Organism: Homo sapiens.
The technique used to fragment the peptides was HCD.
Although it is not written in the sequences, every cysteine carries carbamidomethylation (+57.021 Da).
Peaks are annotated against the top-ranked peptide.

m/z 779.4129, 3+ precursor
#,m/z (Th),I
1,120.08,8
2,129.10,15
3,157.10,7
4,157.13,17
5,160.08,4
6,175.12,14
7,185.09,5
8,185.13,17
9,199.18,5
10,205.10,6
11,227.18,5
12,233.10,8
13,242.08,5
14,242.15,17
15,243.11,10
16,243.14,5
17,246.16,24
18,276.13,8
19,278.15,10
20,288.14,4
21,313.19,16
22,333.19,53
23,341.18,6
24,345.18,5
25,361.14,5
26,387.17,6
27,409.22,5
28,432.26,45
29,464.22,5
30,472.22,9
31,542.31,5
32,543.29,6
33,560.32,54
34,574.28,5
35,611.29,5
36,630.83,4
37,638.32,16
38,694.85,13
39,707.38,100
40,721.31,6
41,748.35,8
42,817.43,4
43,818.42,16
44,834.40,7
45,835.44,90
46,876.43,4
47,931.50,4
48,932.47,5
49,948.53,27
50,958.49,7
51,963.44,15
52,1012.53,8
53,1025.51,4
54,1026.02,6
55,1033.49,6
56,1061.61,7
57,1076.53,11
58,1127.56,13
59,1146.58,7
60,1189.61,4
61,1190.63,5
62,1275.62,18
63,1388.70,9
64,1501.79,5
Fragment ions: y1 +R (175.12); y2 +A (246.16); y3 +S (333.19); y4 +V (432.26); y5 +Q (560.32); y6 +F (707.38); y7 +Q (835.44); y8 +L (948.53); y9 +L (1061.61); y17(2+) (1012.53); b2 +AL (185.13); b3 +Q (313.19); b9 (1033.49); b10 +L (1146.58); b11 +E (1275.62); b11(2+) (638.32); b12 +L (1388.70); b12(2+) (694.85); b13 +L (1501.79); y5-H2O (542.31); y5-NH3 (543.29); y7-H2O (817.43); y7-NH3 (818.42); y7-H2O(2+) (409.22); y8-NH3 (931.50); a2 (157.13); internal LL-CO (199.18); internal LL (227.18); internal LQ (242.15); internal QF (276.13); internal PLDHEE (721.31); Imm-F (120.08)
ID: ALQPLDHEELELLQFQVSAR (confident)
Explained intensity: 74%; Bonds covered: 13 of 19; Observed mass: 2335.217 Da; Order taken from the database: A1-L2, P4-E9